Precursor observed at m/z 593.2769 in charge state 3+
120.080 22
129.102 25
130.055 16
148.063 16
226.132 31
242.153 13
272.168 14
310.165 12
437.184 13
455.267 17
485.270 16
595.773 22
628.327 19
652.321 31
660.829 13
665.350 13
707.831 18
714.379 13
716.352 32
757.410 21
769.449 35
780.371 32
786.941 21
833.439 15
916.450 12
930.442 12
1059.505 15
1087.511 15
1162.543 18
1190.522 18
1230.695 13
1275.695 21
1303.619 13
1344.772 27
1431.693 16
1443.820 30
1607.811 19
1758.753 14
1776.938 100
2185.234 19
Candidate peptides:
#1 KDDIQRAECMLQQAE (prob. 0.90)
Chemical formula: C71H120N22O27S2
Theoretical neutral mass: 1776.8135 Da
Error: -2.6 ppm
Cleavages seen: 6 of 14
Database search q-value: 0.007
Source protein: Plastin-2 (LCP1, P13796)
Order not fixed by the main ion series: K1-C9
Peaks accounted for:
mz,ion
148.06,y1+
1059.51,b9+
595.77,b10++
1303.62,b11+
652.32,b11++
1431.69,b12+
716.35,b12++
780.37,b13++
130.06,y1-H2O+
707.83,b12-NH3++

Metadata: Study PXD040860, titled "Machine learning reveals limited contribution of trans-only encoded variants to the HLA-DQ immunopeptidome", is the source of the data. The sample originates from Homo sapiens. Experimental condition: run type: fraction series; strain: IHW09013; material: HLA-homozygous B lymphoblastoid cells; medium: RPMI with 15% fetal bovine serum and sodium pyruvate; extract: HLA-DQ-bound peptides (SPVL3 antibody affinity eluate); fraction: RP-HPLC fraction 22. Measurement was carried out with no protease digestion. Source instrument: TripleTOF 5600.